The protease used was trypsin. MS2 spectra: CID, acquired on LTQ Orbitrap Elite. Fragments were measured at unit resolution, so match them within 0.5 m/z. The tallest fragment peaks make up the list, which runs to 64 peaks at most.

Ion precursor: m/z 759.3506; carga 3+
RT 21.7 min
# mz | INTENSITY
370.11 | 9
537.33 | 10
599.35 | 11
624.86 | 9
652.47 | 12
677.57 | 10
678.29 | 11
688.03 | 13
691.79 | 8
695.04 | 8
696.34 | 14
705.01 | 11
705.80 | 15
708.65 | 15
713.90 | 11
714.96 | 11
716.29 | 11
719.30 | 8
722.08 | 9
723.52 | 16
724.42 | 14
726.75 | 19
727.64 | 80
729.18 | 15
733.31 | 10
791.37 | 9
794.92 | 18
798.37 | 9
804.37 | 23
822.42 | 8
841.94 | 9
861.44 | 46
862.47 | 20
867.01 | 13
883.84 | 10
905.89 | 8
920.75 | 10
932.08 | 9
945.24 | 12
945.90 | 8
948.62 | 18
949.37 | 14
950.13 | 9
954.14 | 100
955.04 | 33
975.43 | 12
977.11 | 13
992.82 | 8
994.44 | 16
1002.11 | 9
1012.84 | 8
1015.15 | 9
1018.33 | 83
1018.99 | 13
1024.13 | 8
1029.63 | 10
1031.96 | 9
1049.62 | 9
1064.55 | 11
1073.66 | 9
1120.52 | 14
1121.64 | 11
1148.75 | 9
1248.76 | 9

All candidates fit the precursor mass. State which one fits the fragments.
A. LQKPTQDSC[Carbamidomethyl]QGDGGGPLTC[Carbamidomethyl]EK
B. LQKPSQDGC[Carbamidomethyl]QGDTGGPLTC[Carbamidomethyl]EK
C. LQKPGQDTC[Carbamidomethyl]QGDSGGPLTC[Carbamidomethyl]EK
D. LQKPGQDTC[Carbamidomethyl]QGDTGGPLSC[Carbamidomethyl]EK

C (LQKPGQDTC[Carbamidomethyl]QGDSGGPLTC[Carbamidomethyl]EK). Match counts for b and y ions: 10 for A, 8 for B, 14 for C and 12 for D.

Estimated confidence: 99%
Fragment annotation: 954.14 [y18(2+)], 1018.33 [y19(2+)], 861.44 [y8], 804.37 [y7], 862.47 [y8 isotope], 948.62 [y9], 708.65 [b13(2+)], 1120.52 [y11], 652.47 [b6], 1121.64 [y11 isotope], 705.01 [y13(2+)], 537.33 [y4], 1248.76 [y12], 624.86 [y12(2+)], 370.11 [b3]